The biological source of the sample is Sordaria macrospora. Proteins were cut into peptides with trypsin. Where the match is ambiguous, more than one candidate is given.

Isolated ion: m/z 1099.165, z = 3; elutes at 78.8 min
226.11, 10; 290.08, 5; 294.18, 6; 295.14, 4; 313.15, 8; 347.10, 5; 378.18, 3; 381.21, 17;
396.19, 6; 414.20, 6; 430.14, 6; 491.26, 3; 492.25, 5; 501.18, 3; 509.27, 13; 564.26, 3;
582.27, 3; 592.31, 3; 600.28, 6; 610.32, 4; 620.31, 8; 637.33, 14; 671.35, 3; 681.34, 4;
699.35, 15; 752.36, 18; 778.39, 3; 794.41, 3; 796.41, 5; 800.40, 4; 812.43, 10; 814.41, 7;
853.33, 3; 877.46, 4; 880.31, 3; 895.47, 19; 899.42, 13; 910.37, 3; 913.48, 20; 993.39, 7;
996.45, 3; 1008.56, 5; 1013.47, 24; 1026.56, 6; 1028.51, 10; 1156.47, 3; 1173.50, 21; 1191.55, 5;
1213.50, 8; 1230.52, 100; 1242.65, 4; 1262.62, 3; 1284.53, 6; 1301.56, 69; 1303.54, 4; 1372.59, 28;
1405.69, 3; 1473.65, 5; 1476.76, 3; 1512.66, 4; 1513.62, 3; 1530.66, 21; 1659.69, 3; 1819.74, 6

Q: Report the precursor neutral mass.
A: The m/z less the proton mass (1.00728), all multiplied by 3, is 3294.473 Da.

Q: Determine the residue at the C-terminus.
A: Lysine, symbol K.

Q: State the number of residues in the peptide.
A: Number of residues: 29.

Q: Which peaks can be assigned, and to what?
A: [(294.18, "y2"), (381.21, "y3"), (509.27, "y4"), (637.33, "y5"), (752.36, "y6"), (899.42, "y7"), (1013.47, "y8"), (1173.50, "y9"), (1230.52, "y10"), (1301.56, "y11"), (1372.59, "y12"), (1473.65, "y13"), (1530.66, "y14"), (1659.69, "y15"), (1819.74, "y16"), (910.37, "y16^2"), (814.41, "b7"), (913.48, "b8"), (1026.56, "b9"), (1242.65, "b11"), (1405.69, "b12"), (491.26, "y4-H2O"), (492.25, "y4-NH3"), (620.31, "y5-NH3"), (996.45, "y8-NH3"), (1156.47, "y9-NH3"), (1213.50, "y10-NH3"), (1284.53, "y11-NH3"), (1512.66, "y14-H2O"), (1513.62, "y14-NH3"), (610.32, "b6-H2O"), (796.41, "b7-H2O"), (895.47, "b8-H2O"), (1008.56, "b9-H2O"), (290.08, "internal C[Carbamidomethyl]E"), (295.14, "internal PQS-H2O"), (313.15, "internal PQS"), (347.10, "internal C[Carbamidomethyl]EG"), (414.20, "internal TPQS"), (600.28, "internal PQSTW"), (699.35, "internal PQSTWV")]

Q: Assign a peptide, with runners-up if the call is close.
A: LTPQSTWVLTDYAC[Carbamidomethyl]EGTAAGC[Carbamidomethyl]NFDQQSFK [very strong, 99%]

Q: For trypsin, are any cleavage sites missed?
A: There are none.

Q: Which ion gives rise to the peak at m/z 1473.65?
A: m/z 1473.65, ion y13, the last 13 residues (TAAGCNFDQQSFK), charge 1+.

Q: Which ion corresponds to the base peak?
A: The peak at m/z 1230.52 belongs to y10, i.e. the last 10 residues (GCNFDQQSFK), charge 1+.

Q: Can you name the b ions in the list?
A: b7, b8, b9, b11 and b12.